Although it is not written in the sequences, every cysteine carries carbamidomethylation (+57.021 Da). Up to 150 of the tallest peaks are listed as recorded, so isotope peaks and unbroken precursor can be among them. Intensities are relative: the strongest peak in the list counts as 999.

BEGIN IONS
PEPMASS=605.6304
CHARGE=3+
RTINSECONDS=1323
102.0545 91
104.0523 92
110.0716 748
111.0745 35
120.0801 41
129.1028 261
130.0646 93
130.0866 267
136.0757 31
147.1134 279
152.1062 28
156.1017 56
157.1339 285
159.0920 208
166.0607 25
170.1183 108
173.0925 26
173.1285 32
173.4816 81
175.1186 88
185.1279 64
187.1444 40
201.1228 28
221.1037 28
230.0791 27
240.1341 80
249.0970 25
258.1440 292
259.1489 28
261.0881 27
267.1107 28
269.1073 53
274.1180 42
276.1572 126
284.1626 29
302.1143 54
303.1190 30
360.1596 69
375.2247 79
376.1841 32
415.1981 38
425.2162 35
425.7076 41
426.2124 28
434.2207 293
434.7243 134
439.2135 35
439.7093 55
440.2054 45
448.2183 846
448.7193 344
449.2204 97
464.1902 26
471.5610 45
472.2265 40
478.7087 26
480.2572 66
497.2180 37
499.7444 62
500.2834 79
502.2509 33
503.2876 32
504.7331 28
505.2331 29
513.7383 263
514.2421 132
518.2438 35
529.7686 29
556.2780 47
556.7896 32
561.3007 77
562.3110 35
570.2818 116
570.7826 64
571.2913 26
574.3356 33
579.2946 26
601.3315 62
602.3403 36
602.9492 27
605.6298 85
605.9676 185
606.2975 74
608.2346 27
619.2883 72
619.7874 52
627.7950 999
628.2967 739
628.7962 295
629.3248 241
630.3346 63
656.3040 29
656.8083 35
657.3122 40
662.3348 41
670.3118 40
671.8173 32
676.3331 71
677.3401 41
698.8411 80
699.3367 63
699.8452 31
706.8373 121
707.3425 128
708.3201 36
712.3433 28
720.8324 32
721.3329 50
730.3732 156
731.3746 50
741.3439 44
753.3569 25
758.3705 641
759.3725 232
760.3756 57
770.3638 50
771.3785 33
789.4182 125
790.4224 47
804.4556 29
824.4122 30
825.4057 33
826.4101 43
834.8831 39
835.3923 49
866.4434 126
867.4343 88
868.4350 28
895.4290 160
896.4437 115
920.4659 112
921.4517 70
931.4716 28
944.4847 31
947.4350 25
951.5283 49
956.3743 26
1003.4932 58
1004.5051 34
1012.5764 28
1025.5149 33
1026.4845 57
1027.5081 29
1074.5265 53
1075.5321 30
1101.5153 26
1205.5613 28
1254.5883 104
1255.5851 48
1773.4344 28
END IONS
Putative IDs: {"RK[hydroxyisobutyryl]EEEHMIDWVEK": 0.90}
Mods: hydroxyisobutyrylation on K2
Error: +1.4 ppm
Matched intensity: 68%
Backbone bonds with an ion: 10 of 12
From protein: ATP synthase peripheral stalk subunit b, mitochondrial (Atp5pb, Q9CQQ7)
Organism: Mus musculus
Observed mass: 1813.869 Da
Order not shown by the fragments: R1-E3
Fragment ions:
147.1134,y1 +K
276.1572,y2 +E
375.2247,y3 +V
561.3007,y4 +W
676.3331,y5 +D
789.4182,y6 +I
920.4659,y7 +M
500.2834,b3 +RK[hydroxyisobutyryl]E
629.3248,b4 +E
758.3705,b5 +E
895.4290,b6 +H
448.2183,b6^2
513.7383,b7^2 +M
570.2818,b8^2 +I
1254.5883,b9 +D
627.7950,b9^2
720.8324,b10^2 +W
770.3638,b11^2 +V
834.8831,b12^2 +E
129.1028,y1-H2O
130.0866,y1-NH3
258.1440,y2-H2O
741.3439,b5-NH3
439.2135,b6-H2O^2
439.7093,b6-NH3^2
504.7331,b7-H2O^2
619.2883,b9-NH3^2
601.3315,a4
730.3732,a5
867.4343,a6
605.6298,precursor^3
249.0970,EH-H2O internal
267.1107,EH internal
269.1073,HM internal
274.1180,DW-CO internal
302.1143,DW internal
360.1596,MID internal
415.1981,IDW internal
497.2180,HMID internal
102.0545,E immonium
104.0523,M immonium
110.0716,H immonium
159.0920,W immonium
111.0745,H immonium M+1
259.1489,y2-H2O M+1
448.7193,b6^2 M+1
449.2204,b6^2 M+2
505.2331,b7-H2O^2 M+1
514.2421,b7^2 M+1
570.7826,b8^2 M+1
602.3403,a4 M+1
619.7874,b9-NH3^2 M+1
628.2967,b9^2 M+1
628.7962,b9^2 M+2
677.3401,y5 M+1
721.3329,b10^2 M+1
731.3746,a5 M+1
759.3725,b5 M+1
760.3756,b5 M+2
790.4224,y6 M+1
835.3923,b12^2 M+1
868.4350,a6 M+1
1255.5851,b9 M+1

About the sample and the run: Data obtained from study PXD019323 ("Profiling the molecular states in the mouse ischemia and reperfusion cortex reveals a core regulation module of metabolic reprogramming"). Source species: Mus musculus. Peptides were generated by digestion with trypsin. The spectra come from Q Exactive Plus, and fragmentation was by HCD.